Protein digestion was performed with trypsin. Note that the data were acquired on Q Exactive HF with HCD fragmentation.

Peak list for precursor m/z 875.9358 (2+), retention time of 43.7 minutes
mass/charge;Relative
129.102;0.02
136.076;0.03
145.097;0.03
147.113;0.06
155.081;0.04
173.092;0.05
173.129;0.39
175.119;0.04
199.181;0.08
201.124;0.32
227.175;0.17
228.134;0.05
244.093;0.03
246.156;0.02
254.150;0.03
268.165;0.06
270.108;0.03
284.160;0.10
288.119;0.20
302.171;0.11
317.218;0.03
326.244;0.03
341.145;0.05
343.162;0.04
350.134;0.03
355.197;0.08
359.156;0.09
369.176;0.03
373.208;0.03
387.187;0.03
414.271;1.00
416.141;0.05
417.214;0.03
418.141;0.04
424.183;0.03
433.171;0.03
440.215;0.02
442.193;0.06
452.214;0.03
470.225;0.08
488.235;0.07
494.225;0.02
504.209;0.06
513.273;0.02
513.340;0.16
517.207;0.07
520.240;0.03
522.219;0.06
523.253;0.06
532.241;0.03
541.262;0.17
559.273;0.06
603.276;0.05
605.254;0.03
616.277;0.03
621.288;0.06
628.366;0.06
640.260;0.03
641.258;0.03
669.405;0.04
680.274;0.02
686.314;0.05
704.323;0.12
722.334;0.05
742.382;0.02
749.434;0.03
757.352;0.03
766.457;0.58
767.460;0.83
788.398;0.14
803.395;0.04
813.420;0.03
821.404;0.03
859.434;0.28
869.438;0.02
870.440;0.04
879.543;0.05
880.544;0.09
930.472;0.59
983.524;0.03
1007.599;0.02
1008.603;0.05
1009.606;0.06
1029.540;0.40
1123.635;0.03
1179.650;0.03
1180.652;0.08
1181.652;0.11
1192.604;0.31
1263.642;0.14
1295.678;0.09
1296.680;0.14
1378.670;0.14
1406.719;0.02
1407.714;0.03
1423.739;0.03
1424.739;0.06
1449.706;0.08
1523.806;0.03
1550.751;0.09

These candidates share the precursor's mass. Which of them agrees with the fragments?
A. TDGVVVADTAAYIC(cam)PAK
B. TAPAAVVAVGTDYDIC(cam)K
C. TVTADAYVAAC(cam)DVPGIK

Answer: C
Matched b and y ion counts: 1 for A, 2 for B and 21 for C.

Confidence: 0.99
Ions assigned:
y1-H2O	129.102
immonium Y	136.076
int. TA-CO	145.097
y1	147.113
int. PG	155.081
int. TA	173.092
a2	173.129
b2	201.124
int. VPG	254.150
int. PGI	268.165
int. TAD-H2O	270.108
b3-H2O	284.160
int. TAD	288.119
b3	302.171
y3	317.218
int. DAY	350.134
b4-H2O	355.197
int. TADA	359.156
int. DVPG	369.176
b4	373.208
int. VTAD	387.187
y4	414.271
int. AAC(cam)D	418.141
b5-H2O	470.225
b5	488.235
y5	513.340
b6-H2O	541.262
b6	559.273
y6	628.366
b7-H2O	704.323
b7	722.334
y7	788.398
b8-H2O	803.395
b8	821.404
y8	859.434
y9	930.472
y10	1029.540
y11	1192.604
y12	1263.642
y13	1378.670
y14	1449.706
y15	1550.751
Probable second peptide in the scan: LLVQDGDQIPPGAVVAR [z=2] - y1 175.119, b2 227.175, y2 246.156, b3 326.244, y7 669.405, y8 766.457, b8 869.438, y9 879.543, y10 1007.599, y12 1179.650